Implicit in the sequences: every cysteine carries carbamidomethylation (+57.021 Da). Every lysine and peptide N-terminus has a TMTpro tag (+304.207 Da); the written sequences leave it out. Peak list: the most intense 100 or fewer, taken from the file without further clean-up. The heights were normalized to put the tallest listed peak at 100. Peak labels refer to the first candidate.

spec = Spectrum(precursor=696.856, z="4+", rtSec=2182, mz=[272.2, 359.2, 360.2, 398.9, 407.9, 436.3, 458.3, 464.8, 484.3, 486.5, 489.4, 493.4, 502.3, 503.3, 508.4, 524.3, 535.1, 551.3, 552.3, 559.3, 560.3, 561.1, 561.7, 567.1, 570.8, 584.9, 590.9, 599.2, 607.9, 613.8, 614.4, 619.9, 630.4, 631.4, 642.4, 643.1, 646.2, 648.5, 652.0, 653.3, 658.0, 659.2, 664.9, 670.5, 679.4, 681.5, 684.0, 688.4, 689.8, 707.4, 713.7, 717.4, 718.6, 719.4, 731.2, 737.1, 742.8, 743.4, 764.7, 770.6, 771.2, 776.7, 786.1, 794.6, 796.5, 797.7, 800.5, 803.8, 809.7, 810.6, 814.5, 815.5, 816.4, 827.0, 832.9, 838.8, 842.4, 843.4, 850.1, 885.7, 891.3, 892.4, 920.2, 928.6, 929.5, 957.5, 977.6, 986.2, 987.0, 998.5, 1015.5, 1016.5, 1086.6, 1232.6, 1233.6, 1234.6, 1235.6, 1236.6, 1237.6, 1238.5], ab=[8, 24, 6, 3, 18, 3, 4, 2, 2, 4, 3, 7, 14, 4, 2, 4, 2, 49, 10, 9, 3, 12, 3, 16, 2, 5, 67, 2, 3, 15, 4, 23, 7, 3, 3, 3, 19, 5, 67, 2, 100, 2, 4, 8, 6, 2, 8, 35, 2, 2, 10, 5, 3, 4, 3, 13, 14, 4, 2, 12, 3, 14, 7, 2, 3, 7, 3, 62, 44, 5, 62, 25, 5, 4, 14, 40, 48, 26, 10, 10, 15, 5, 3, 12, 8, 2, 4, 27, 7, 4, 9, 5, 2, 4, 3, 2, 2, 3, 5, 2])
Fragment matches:
272.2  y2
359.2  y3
458.3  y4
559.3  y5
630.4  y6
717.4  y7
814.5  y8
407.9  y8^2
1015.5  y10
1086.6  y11
607.9  y12^2
850.1  b13^2
567.1  b13^3
885.7  b14^2
590.9  b14^3
619.9  b15^3
986.2  b16^2
658.0  b16^3
809.7  b21^3
838.8  b22^3
796.5  y8-H2O
742.8  b11^2 or b19^3
360.2  y3 iso1
560.3  y5 iso1
631.4  y6 iso1
815.5  y8 iso1
1016.5  y10 iso1
Candidate peptides:
1) REHANIDAQSGSQASNPSATVSPR 0.99
Theoretical neutral mass: 2783.3871 Da
Explained intensity: 46%
Bonds covered: 11 of 23
Source protein: NAD-dependent protein deacetylase sirtuin-2 (Sirt2, Q5RJQ4)
Position in protein: 309-332
Species: Rattus norvegicus
Measured neutral mass: 2783.395 Da
Order taken from the database: R1-S12, P23-R24

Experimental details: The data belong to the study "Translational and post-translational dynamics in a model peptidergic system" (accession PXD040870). Organism: Rattus norvegicus. Recorded for this sample: strain: Sprague Dawley; material: supraoptic nucleus (neuronal cell bodies); group: treatments mixed within TMT plex: control and 48 h water deprivation; fraction: 12. Proteins were cut into peptides with trypsin. The instrument in this experiment was Orbitrap Fusion Lumos; ions were fragmented by CID. Fragment tolerance: 0.5 m/z.